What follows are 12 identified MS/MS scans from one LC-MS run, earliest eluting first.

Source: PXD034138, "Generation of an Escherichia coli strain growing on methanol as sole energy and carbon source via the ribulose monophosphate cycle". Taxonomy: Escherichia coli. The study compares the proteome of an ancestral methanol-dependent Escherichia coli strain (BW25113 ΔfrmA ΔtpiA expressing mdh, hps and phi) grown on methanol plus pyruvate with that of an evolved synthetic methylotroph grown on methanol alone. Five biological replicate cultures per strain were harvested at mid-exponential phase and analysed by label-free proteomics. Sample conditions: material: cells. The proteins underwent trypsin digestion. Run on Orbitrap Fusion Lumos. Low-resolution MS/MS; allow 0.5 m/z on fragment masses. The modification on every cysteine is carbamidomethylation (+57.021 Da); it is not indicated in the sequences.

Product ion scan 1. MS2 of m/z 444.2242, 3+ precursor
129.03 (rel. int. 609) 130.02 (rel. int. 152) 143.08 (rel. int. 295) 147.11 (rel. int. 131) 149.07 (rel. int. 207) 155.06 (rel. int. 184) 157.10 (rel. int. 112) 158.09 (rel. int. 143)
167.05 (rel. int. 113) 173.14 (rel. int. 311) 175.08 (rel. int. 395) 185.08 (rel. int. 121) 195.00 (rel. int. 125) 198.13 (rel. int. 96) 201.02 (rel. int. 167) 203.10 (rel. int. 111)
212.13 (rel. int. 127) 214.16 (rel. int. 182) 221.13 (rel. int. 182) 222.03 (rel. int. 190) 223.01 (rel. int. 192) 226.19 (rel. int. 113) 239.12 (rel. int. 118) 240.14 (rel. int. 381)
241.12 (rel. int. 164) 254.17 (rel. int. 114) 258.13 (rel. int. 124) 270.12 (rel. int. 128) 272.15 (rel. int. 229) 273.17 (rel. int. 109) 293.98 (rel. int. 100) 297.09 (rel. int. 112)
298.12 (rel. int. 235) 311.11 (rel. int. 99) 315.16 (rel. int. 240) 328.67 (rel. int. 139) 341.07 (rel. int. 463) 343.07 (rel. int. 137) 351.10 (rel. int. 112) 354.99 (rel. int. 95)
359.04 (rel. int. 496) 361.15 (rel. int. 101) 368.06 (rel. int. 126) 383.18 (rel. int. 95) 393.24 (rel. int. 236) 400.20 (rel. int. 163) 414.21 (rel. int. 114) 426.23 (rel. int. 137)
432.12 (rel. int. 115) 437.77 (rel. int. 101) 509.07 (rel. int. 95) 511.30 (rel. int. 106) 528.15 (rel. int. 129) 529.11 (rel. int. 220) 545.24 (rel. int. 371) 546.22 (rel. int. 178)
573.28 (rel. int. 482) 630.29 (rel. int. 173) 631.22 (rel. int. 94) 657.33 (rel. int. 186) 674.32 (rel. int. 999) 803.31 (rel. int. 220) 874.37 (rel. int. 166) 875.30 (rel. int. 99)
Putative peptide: EQQAAEELREK (0.99)
Elemental formula: C54H91N17O22
Bonds covered: 6 of 10
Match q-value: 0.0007
Peak assignments:
129.03,y1-H2O
147.11,y1
258.13,b2 or y2-H2O
368.06,b3-H2O
414.21,y3-H2O
432.12,y3
437.77,y7++
545.24,y4
546.22,y4 iso1
657.33,b6 or y5-NH3
674.32,y5
803.31,y6
874.37,y7
875.30,y7 iso1

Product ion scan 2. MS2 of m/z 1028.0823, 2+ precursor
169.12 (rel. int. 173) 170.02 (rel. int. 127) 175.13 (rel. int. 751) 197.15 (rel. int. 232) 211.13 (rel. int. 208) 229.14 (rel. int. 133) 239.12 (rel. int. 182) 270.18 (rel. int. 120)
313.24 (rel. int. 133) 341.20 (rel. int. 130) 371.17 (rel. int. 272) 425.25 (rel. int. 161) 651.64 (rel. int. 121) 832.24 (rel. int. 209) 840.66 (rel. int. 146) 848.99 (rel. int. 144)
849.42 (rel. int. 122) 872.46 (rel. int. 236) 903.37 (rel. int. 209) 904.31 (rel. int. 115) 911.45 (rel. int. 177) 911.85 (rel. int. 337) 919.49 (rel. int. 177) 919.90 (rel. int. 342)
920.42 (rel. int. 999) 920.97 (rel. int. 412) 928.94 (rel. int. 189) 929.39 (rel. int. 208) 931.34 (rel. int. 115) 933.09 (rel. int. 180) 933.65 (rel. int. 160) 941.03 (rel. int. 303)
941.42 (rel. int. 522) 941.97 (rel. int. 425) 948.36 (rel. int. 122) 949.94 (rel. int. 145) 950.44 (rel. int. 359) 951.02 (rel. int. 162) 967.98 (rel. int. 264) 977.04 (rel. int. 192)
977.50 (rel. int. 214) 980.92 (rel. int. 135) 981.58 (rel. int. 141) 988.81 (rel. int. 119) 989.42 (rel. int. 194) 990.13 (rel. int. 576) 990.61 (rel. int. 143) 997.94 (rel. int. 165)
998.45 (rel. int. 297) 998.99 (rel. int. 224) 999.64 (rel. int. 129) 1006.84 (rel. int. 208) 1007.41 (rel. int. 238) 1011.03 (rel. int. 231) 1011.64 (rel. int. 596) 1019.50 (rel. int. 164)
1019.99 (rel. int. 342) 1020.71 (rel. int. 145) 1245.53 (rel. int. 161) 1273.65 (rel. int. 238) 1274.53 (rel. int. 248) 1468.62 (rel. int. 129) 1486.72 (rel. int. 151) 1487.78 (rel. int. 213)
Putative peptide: RVGGSTYQVPVEVRPVRR (0.90)
Elemental formula: C89H151N31O25
Bonds covered: 6 of 17
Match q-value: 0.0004
Peak assignments:
175.13,y1
239.12,b2-NH3
313.24,b3
849.42,b8
872.46,y15++
911.85,y7
941.03,b17++ or y17-H2O++
950.44,y17++
1019.50,p-H2O++
1273.65,b12

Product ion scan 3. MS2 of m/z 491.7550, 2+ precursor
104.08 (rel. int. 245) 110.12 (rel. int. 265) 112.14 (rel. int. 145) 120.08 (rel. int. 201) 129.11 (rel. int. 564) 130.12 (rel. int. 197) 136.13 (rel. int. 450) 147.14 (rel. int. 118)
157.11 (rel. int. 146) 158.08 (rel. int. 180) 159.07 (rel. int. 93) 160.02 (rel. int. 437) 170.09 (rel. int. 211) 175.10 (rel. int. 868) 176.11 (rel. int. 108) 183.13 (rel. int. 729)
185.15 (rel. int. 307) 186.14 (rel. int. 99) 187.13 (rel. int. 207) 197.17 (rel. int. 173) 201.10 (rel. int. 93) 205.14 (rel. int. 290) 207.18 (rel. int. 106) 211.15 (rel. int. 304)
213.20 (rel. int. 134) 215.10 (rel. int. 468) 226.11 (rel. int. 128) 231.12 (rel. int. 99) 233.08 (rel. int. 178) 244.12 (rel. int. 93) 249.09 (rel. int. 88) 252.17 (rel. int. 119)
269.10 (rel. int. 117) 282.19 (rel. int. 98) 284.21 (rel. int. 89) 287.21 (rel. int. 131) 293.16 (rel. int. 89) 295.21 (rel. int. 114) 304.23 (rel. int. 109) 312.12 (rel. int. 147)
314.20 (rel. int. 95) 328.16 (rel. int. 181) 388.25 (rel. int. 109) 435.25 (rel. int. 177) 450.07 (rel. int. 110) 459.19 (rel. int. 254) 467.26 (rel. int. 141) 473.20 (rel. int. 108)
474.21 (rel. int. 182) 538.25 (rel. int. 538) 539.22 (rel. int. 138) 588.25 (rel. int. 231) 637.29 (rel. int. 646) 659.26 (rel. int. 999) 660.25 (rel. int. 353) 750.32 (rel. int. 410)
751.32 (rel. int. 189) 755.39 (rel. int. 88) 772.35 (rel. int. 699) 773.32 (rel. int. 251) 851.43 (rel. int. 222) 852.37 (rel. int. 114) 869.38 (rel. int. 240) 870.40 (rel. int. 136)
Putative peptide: MTLVAYER (0.99)
Elemental formula: C43H71N11O13S
Bonds covered: 7 of 7
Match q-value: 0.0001
Peak assignments:
136.13,immonium Y
157.11,y1-H2O
158.08,y1-NH3
175.10,y1
205.14,a2
215.10,b2-H2O
233.08,b2
304.23,y2
328.16,b3-H2O
467.26,y3
538.25,y4
539.22,y4 iso1
637.29,y5
750.32,y6
751.32,y6 iso1
851.43,y7
852.37,y7 iso1

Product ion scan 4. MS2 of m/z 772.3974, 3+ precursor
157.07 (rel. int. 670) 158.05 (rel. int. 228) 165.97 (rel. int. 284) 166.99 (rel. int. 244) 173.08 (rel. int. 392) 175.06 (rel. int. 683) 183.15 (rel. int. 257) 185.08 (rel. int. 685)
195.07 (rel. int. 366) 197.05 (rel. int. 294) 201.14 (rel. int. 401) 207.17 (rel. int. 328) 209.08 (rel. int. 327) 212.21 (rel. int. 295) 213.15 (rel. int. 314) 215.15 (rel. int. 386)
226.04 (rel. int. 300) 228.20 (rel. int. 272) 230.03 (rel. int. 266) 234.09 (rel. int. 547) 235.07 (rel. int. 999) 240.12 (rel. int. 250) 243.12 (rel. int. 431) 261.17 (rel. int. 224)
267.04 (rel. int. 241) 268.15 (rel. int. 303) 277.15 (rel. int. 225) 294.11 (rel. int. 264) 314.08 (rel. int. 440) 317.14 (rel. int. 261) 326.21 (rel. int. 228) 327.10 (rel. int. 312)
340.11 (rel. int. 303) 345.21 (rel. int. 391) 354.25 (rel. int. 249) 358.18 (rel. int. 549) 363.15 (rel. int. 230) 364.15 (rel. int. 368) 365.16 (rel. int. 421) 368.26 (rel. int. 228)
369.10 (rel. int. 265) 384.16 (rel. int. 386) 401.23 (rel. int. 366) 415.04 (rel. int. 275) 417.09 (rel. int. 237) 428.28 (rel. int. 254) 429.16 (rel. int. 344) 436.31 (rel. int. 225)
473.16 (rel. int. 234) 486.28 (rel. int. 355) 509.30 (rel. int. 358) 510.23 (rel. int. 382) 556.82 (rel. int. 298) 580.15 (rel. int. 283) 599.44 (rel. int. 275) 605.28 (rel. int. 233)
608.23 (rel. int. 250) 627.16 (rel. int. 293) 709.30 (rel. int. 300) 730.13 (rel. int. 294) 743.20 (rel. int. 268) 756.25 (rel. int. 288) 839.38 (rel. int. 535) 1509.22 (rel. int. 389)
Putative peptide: LAEAYGHVGIQISHPHELESK (0.90)
Elemental formula: C103H159N29O32
Bonds covered: 7 of 20
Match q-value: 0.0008
Peak assignments:
157.07,a2
185.08,b2
234.09,y2
314.08,b3
363.15,y3
605.28,y5 or b6
627.16,b12++
709.30,y12++
730.13,b14-H2O++
839.38,y7

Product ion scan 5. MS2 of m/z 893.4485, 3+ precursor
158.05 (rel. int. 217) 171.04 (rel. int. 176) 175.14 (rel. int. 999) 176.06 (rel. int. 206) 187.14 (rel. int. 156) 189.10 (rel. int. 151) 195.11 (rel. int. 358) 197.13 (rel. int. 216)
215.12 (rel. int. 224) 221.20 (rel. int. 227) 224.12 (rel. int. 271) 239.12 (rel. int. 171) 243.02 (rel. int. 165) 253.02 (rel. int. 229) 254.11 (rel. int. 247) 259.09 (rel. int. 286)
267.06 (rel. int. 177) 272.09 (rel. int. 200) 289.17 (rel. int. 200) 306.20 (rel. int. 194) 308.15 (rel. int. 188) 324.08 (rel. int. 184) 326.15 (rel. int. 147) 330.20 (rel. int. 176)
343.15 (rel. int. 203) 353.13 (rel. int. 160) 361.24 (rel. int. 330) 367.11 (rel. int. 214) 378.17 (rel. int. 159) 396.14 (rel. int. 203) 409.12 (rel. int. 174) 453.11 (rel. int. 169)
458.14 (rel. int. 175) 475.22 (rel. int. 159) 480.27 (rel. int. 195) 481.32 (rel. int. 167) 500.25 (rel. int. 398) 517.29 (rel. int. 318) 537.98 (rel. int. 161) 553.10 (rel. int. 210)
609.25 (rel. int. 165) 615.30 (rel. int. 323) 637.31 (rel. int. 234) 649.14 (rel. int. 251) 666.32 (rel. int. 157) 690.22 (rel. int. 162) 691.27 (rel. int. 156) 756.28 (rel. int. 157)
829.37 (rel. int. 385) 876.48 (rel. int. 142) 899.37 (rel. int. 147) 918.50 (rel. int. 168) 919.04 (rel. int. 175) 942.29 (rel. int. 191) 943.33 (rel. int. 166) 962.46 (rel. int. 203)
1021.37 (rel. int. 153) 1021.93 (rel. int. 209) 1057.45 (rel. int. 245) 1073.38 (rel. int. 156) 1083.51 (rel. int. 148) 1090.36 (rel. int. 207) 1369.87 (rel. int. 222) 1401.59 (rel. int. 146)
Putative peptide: KLEEHGMTQLGENHDITLDVSRR (0.90)
Elemental formula: C111H184N36O39S
Bonds covered: 7 of 22
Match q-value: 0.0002
Peak assignments:
158.05,y1-NH3
175.14,y1
224.12,b2-H2O
343.15,a3
353.13,b3-H2O
409.12,b11+++
500.25,b4
517.29,y4
537.98,y9++
615.30,y5-NH3
637.31,b5
666.32,a6
756.28,y13++
829.37,y7-NH3 or b22-H2O+++
1021.93,y18++
1057.45,y9-NH3
1090.36,y19++

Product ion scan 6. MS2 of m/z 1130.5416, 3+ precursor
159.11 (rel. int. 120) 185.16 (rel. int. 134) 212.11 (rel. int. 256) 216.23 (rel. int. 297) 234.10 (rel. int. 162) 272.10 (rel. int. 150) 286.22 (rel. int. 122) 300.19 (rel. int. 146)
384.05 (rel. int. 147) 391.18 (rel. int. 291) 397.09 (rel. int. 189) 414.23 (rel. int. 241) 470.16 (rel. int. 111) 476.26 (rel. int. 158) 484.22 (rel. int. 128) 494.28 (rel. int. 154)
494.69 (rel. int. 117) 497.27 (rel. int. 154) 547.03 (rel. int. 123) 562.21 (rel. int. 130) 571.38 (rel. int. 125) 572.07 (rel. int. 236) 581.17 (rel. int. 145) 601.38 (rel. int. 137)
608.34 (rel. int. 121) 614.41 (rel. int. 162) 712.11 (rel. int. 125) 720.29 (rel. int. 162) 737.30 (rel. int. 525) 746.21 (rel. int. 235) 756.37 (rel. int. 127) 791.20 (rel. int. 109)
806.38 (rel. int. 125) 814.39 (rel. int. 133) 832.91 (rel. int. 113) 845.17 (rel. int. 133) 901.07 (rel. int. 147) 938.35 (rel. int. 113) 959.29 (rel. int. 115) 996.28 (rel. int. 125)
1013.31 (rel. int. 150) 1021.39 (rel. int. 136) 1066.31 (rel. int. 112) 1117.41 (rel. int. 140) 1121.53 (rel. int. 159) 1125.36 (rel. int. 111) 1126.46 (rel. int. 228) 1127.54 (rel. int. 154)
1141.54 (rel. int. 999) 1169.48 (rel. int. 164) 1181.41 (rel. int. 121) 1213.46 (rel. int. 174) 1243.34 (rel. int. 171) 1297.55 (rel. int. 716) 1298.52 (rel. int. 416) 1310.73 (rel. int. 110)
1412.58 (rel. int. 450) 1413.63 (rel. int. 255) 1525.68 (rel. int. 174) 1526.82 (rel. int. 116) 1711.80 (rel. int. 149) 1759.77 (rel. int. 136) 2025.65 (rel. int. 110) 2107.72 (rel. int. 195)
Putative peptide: M(+15.99)KDLSSNTQALTGTNTGGAIDGVSTTDRSPYSK (0.90)
Elemental formula: C138H229N41O56S
Bonds covered: 12 of 32
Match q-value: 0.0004
Peak assignments:
234.10,y2
391.18,b3
397.09,y3
476.26,y4-H2O or a4
494.28,y4
547.03,b10++
571.38,y10++
581.17,y5
720.29,y6-NH3
737.30,y6
1021.39,b9
1125.36,b23++
1141.54,y10
1297.55,y12
1298.52,y12 iso1
1412.58,y13
1413.63,y13 iso1
1525.68,y14
1526.82,y14 iso1

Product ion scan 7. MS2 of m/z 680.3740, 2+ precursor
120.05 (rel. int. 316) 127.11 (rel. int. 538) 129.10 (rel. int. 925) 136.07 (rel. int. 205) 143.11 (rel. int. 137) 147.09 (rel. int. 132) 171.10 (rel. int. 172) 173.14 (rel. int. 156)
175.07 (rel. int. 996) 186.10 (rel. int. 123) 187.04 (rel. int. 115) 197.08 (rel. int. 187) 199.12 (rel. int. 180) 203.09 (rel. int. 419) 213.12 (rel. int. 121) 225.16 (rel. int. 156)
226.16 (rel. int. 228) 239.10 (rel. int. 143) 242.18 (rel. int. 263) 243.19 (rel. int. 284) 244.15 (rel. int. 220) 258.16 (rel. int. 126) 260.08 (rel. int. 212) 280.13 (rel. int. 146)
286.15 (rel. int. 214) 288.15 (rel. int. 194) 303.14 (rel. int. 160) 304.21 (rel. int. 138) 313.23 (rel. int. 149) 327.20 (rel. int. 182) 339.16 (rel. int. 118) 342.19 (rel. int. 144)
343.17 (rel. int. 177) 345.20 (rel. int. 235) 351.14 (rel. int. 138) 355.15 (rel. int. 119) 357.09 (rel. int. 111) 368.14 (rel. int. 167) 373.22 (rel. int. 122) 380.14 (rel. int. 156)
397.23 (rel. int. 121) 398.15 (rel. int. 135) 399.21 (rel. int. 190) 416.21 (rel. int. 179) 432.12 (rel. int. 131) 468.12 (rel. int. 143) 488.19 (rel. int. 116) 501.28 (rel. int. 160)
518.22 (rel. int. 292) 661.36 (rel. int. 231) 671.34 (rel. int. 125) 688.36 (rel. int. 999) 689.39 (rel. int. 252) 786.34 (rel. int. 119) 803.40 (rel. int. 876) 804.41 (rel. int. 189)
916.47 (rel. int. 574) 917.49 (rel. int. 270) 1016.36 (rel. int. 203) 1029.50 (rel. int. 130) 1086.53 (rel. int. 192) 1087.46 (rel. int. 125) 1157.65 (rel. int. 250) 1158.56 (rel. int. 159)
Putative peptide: AMAGLIDGISQKR (0.99)
Elemental formula: C57H102N18O18S
Bonds covered: 8 of 12
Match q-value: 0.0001
Peak assignments:
175.07,y1 or a2
203.09,b2
286.15,y2-NH3
303.14,y2
416.21,a5
501.28,y4-NH3
518.22,y4
688.36,y6
689.39,y6 iso1
786.34,y7-NH3
803.40,y7
804.41,y7 iso1
916.47,y8
917.49,y8 iso1
1029.50,y9
1086.53,y10
1087.46,y10 iso1
1157.65,y11
1158.56,y11 iso1

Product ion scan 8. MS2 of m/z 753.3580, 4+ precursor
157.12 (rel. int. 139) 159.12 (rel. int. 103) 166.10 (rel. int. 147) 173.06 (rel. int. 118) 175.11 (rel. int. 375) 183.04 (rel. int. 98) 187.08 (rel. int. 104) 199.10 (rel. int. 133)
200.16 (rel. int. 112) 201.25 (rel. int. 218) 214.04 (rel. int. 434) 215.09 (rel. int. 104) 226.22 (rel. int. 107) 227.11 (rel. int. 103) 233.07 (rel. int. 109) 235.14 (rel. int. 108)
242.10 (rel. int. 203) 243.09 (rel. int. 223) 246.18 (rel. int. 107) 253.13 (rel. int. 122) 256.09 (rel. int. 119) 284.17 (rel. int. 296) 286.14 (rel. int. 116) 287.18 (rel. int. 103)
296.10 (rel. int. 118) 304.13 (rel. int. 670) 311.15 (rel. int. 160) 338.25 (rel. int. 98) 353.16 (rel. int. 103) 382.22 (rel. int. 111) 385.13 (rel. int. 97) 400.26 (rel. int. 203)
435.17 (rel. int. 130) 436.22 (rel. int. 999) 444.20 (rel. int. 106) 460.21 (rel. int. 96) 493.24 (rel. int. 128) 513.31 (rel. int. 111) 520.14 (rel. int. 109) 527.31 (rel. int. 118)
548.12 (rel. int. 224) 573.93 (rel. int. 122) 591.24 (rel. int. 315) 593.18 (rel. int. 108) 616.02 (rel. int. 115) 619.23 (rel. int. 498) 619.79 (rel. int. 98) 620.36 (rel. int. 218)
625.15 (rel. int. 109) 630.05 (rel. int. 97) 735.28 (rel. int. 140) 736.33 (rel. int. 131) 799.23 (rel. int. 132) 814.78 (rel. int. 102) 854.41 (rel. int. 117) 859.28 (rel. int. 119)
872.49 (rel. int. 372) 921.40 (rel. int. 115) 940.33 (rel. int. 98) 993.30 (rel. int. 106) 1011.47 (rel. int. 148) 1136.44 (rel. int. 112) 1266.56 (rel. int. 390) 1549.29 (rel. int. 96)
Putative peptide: RMPYAHDISTLPPWDESRVENPDER (0.90)
Elemental formula: C130H196N38O43S
Bonds covered: 9 of 24
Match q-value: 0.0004
Peak assignments:
157.12,y1-H2O
159.12,immonium W
175.11,y1
286.14,y2-H2O
304.13,y2
385.13,b3
436.22,b7++
548.12,b4
591.24,a5
616.02,y10++
619.23,b5
630.05,y5
814.78,y13++
854.41,b7-NH3 or y14-H2O++

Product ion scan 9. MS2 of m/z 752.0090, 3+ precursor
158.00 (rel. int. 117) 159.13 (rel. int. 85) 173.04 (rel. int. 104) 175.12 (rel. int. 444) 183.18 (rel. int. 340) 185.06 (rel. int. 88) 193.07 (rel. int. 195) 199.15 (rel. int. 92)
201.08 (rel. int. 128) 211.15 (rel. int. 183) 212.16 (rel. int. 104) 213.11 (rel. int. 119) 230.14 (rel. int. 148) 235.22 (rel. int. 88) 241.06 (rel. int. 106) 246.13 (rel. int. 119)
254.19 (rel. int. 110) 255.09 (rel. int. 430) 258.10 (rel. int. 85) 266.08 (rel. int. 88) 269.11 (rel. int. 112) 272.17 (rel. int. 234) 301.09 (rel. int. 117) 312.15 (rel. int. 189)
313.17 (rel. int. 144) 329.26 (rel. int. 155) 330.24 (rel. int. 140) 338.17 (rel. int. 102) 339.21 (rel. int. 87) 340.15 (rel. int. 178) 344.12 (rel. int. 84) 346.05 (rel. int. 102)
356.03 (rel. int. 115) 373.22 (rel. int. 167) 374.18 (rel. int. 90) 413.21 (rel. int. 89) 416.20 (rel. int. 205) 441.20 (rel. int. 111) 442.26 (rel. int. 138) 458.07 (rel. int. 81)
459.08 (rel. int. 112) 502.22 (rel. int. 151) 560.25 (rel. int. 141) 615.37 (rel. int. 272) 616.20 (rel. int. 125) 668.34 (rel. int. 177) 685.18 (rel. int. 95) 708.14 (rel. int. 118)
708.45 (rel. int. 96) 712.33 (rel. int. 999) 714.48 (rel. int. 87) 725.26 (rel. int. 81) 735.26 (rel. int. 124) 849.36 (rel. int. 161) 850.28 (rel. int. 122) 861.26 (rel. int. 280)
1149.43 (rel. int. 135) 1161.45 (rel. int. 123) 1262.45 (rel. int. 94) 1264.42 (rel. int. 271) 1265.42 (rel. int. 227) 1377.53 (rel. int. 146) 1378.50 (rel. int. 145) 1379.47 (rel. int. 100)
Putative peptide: DGQDCERWNMLHPLETPR (0.99)
Elemental formula: C94H144N30O31S2
Bonds covered: 12 of 17
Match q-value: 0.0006
Peak assignments:
159.13,immonium W
173.04,b2
175.12,y1
254.19,y2-H2O
255.09,y2-NH3
272.17,y2
301.09,b3
373.22,y3
416.20,b4
502.22,y4
615.37,y5
616.20,y5 iso1
712.33,y6
849.36,y7
861.26,b7
1161.45,b9

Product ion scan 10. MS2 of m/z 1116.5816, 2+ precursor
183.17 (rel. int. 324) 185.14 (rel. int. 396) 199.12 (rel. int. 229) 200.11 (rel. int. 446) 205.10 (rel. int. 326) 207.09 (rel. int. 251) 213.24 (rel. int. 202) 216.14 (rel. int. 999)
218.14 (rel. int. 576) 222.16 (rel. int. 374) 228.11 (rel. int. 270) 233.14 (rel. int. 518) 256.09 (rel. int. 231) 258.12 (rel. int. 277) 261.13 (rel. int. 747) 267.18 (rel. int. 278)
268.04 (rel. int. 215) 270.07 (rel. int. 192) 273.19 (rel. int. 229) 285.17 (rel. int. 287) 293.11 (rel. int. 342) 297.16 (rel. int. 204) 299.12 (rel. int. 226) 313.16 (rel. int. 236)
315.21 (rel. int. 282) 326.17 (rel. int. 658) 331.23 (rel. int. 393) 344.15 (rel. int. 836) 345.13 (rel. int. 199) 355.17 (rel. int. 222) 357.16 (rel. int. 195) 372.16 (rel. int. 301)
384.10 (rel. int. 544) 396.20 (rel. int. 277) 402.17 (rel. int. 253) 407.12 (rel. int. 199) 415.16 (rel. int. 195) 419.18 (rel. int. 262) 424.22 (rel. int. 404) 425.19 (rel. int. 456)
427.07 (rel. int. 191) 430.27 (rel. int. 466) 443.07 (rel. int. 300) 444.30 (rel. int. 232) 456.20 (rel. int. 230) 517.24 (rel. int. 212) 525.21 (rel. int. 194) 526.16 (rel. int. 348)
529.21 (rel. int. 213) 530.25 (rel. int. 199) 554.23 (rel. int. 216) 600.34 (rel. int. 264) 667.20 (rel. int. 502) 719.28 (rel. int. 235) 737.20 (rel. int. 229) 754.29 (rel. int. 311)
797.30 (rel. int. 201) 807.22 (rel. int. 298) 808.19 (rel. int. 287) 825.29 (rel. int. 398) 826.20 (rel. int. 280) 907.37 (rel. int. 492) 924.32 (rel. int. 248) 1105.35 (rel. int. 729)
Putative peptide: SKQVSFTTPYYENSAVVIAK (0.90)
Elemental formula: C102H158N24O32
Bonds covered: 8 of 19
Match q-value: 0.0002
Peak assignments:
199.12,b2-NH3
200.11,y2-H2O
216.14,b2
218.14,y2
313.16,y3-H2O
326.17,b3-H2O
331.23,y3
344.15,b3
415.16,a4
425.19,b4-H2O
430.27,y4
529.21,y5
530.25,b5
600.34,y6

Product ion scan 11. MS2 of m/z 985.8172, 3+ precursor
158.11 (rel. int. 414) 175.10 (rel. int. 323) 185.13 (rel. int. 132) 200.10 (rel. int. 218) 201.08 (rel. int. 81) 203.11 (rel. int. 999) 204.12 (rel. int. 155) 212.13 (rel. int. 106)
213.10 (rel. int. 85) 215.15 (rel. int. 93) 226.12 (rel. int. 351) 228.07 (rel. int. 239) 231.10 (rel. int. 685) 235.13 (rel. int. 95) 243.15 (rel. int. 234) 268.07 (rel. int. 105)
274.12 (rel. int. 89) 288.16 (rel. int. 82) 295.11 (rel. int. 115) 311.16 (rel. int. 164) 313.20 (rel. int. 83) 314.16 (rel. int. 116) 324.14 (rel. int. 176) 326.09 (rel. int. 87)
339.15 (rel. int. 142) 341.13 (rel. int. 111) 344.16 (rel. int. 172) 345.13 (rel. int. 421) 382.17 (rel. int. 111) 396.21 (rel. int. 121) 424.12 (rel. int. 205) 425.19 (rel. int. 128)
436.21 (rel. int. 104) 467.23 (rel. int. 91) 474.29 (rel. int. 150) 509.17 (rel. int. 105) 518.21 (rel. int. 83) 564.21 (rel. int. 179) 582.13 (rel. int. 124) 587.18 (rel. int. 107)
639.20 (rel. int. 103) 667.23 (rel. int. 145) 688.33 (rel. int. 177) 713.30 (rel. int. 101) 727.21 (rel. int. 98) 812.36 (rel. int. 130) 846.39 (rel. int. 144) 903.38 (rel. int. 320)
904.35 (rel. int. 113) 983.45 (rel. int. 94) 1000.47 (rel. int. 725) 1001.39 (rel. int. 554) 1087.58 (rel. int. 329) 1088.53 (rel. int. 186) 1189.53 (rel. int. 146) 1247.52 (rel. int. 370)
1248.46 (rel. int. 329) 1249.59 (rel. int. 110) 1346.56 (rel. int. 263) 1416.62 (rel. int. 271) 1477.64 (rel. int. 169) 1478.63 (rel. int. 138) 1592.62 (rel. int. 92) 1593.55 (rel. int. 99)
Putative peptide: MVLETGEHPGALKDMVCSPGGTTIEAVR (0.99)
Elemental formula: C124H207N35O42S3
Bonds covered: 16 of 27
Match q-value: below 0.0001
Peak assignments:
175.10,y1
203.11,a2
231.10,b2
274.12,y2
326.09,b3-H2O
344.16,b3
345.13,y3
474.29,y4
587.18,y5
688.33,y6
846.39,y8
903.38,y9
904.35,y9 iso1
983.45,y10-NH3
1000.47,y10
1001.39,y10 iso1
1087.58,y11
1088.53,y11 iso1
1247.52,y12
1248.46,y12 iso1
1346.56,y13
1477.64,y14
1592.62,y15
1593.55,y15 iso1

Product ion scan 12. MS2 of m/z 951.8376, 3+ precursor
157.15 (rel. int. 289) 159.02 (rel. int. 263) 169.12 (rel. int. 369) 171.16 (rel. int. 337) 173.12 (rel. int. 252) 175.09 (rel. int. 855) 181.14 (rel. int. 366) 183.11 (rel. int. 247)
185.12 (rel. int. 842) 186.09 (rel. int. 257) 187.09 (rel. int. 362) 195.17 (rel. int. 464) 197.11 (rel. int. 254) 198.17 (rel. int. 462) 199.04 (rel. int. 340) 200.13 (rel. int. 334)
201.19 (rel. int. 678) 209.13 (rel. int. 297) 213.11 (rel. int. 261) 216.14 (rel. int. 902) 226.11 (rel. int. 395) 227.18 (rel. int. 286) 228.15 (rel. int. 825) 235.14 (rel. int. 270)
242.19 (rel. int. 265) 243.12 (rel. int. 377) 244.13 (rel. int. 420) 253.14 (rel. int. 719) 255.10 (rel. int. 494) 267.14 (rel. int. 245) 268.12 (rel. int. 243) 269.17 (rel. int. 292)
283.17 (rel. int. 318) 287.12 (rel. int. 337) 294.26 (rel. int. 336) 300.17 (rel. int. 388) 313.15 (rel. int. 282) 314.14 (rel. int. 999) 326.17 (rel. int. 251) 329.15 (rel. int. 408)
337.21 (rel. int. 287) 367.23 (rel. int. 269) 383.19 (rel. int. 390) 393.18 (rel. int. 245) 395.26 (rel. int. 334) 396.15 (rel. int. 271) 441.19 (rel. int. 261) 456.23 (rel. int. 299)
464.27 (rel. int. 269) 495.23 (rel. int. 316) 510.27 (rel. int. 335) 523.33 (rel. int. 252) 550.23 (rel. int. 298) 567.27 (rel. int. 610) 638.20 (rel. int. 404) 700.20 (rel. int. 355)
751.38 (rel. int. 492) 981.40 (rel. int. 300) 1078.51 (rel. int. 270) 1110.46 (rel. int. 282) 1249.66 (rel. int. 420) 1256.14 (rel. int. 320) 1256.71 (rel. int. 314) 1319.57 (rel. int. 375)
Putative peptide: GASKGEGLGNQFLTNIRETEAIGHVVR (0.99)
Elemental formula: C122H201N39O40
Bonds covered: 12 of 26
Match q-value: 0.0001
Peak assignments:
157.15,y1-H2O
175.09,y1
187.09,y3++
201.19,b5++
216.14,b3
294.26,b7++
326.17,b4-H2O
383.19,b5-H2O
441.19,y8++
510.27,y4
550.23,y5-NH3
567.27,y5
751.38,y7
981.40,y9
1078.51,b21-H2O++
1110.46,y10
1256.14,y23++
1319.57,y24++